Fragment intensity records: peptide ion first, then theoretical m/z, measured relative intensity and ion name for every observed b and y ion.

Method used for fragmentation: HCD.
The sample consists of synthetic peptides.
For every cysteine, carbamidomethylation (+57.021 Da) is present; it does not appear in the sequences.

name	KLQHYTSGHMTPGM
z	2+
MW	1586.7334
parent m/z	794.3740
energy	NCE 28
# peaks
150.058[0.01] (y1)
207.080[0.03] (y2)
242.186[0.01] (b2)
304.133[1.00] (y3)
370.245[0.07] (b3)
405.180[0.20] (y4)
507.304[0.07] (b4)
526.767[0.14] (b9^2+)
592.287[0.18] (b10^2+)
609.755[0.01] (y11^2+)
642.811[0.48] (b11^2+)
670.367[0.07] (b5)
673.280[0.01] (y6)
673.784[0.02] (y12^2+)
691.338[0.04] (b12^2+)
719.848[0.09] (b13^2+)
730.326[0.06] (y13^2+)
771.415[0.03] (b6)
817.333[0.02] (y8)
858.447[0.02] (b7)
918.381[0.04] (y9)
1052.527[0.10] (b9)
1081.444[0.05] (y10)
1183.568[0.13] (b10)
1218.503[0.06] (y11)
1284.615[0.27] (b11)

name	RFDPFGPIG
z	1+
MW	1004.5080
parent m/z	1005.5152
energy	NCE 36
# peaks
286.176[0.06] (y3)
304.177[0.07] (b2)
343.198[0.04] (y4)
419.204[1.00] (b3)
587.319[0.04] (y6)
663.325[0.01] (b5)
720.346[0.01] (b6)

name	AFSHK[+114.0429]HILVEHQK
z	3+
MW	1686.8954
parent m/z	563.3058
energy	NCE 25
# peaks
147.113[0.11] (y1)
219.113[0.17] (b2)
275.171[0.12] (y2)
306.145[0.05] (b3)
377.216[0.03] (y6^2+)
411.704[0.30] (b6^2+)
433.758[0.17] (y7^2+)
443.204[0.04] (b4)
468.246[0.68] (b7^2+)
502.288[0.03] (y8^2+)
524.788[0.41] (b8^2+)
541.273[0.16] (y4)
574.322[0.12] (b9^2+)
623.357[0.17] (y9^2+)
638.844[0.12] (b10^2+)
640.341[0.43] (y5)
685.342[0.03] (b5)
691.886[0.21] (y10^2+)
707.373[0.29] (b11^2+)
735.402[1.00] (y11^2+)
753.425[0.61] (y6)
771.402[0.20] (b12^2+)
808.936[0.08] (y12^2+)
822.401[0.17] (b6)
866.509[0.12] (y7)
935.485[0.02] (b7)
1276.680[0.02] (b10)

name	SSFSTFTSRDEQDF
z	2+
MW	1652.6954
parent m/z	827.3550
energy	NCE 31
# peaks
166.086[0.02] (y1)
175.071[0.11] (b2)
281.113[0.02] (y2)
322.140[0.14] (b3)
409.172[0.07] (y3)
657.288[0.02] (b6)
740.323[0.02] (y12^2+)
809.342[0.21] (y6)
896.374[0.62] (y7)
997.422[1.00] (y8)
1144.491[0.69] (y9)
1245.538[0.41] (y10)
1332.570[0.37] (y11)
1479.639[0.05] (y12)

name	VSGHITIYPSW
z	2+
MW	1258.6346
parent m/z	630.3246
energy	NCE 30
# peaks
205.097[0.42] (y1)
244.129[0.12] (b3)
292.129[0.43] (y2)
381.188[0.16] (b4)
389.182[1.00] (y3)
436.237[0.02] (b8^2+)
494.272[0.27] (b5)
552.245[0.19] (y4)
595.320[0.29] (b6)
708.404[0.50] (b7)
871.467[0.72] (b8)
1055.552[0.06] (b10)

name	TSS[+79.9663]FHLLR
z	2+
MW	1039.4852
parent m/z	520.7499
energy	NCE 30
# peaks
175.119[0.29] (y1)
189.087[0.12] (b2)
269.677[0.21] (y4^2+)
288.203[0.56] (y2)
343.211[0.35] (y5^2+)
356.085[0.03] (b3)
401.287[0.51] (y3)
426.710[0.12] (y6^2+)
470.226[0.05] (y7^2+)
538.346[0.52] (y4)
640.213[0.05] (b5)
685.414[1.00] (y5)
753.297[0.04] (b6)
852.413[0.08] (y6)

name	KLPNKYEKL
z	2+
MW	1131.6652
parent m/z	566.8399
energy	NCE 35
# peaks
242.186[0.15] (b2)
260.197[0.11] (y2)
389.239[0.03] (y3)
437.245[0.03] (b7^2+)
446.250[0.27] (y7^2+)
501.293[0.03] (b8^2+)
502.792[0.06] (y8^2+)
552.303[0.11] (y4)
680.398[0.11] (y5)
794.441[0.09] (y6)
873.483[0.14] (b7)
891.493[1.00] (y7)
1004.578[0.09] (y8)

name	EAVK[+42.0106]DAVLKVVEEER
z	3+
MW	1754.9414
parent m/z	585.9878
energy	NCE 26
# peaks
175.119[0.02] (y1)
201.087[0.08] (b2)
300.155[0.02] (b3)
304.162[0.06] (y2)
331.161[0.02] (y5^2+)
380.695[0.01] (y6^2+)
433.204[0.05] (y3)
444.743[0.15] (y7^2+)
501.285[0.11] (y8^2+)
550.819[0.09] (y9^2+)
562.247[0.20] (y4)
586.338[0.28] (y10^2+)
643.851[1.00] (y11^2+)
661.315[0.21] (y5)
728.904[0.99] (y12^2+)
755.393[0.01] (b7)
760.384[0.17] (y6)
778.438[0.43] (y13^2+)
813.957[0.05] (y14^2+)
868.477[0.01] (b8)
888.479[0.05] (y7)
1001.563[0.04] (y8)

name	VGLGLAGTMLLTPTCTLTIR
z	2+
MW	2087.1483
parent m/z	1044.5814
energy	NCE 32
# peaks
175.119[0.11] (y1)
270.181[0.03] (b3)
288.203[0.04] (y2)
327.203[0.13] (b4)
389.251[0.05] (y3)
440.287[0.08] (b5)
502.335[0.03] (y4)
511.324[0.06] (b6)
568.345[0.03] (b7)
588.326[0.02] (y10^2+)
603.382[0.03] (y5)
763.413[0.03] (y6)
800.433[0.07] (b9)
864.461[0.02] (y7)
913.518[0.06] (b10)
961.514[1.00] (y8)
1026.602[0.02] (b11)
1062.561[0.82] (y9)
1175.645[0.71] (y10)
1288.729[0.53] (y11)
1419.770[0.34] (y12)
1520.818[0.15] (y13)
1577.839[0.44] (y14)
1648.876[0.30] (y15)
1761.960[0.02] (y16)
1800.960[0.02] (b18)
1818.982[0.02] (y17)

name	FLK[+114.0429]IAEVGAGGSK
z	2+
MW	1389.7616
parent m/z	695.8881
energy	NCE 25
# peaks
147.113[0.06] (y1)
234.145[0.02] (y2)
261.160[0.10] (b2)
348.188[0.07] (y4)
419.225[0.04] (y5)
476.246[0.25] (y6)
503.298[0.61] (b3)
565.812[0.94] (y11^2+)
575.315[0.19] (y7)
616.382[0.29] (b4)
622.354[0.22] (y12^2+)
704.357[0.22] (y8)
775.394[0.87] (y9)
816.461[0.10] (b6)
888.479[1.00] (y10)
915.530[0.10] (b7)
1043.588[0.04] (b9)
1130.616[0.30] (y11)

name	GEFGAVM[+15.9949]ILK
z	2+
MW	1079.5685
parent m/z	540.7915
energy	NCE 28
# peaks
147.113[0.18] (y1)
187.071[0.59] (b2)
260.197[0.10] (y2)
334.140[0.09] (b3)
345.715[0.03] (y6^2+)
373.281[0.07] (y3)
374.225[0.03] (y7^2+)
391.161[0.05] (b4)
447.760[0.90] (y8^2+)
462.198[0.05] (b5)
520.316[0.18] (y4)
619.385[0.32] (y5)
690.422[0.31] (y6)
747.443[1.00] (y7)
821.386[0.01] (b8)
894.512[0.51] (y8)
934.470[0.01] (b9)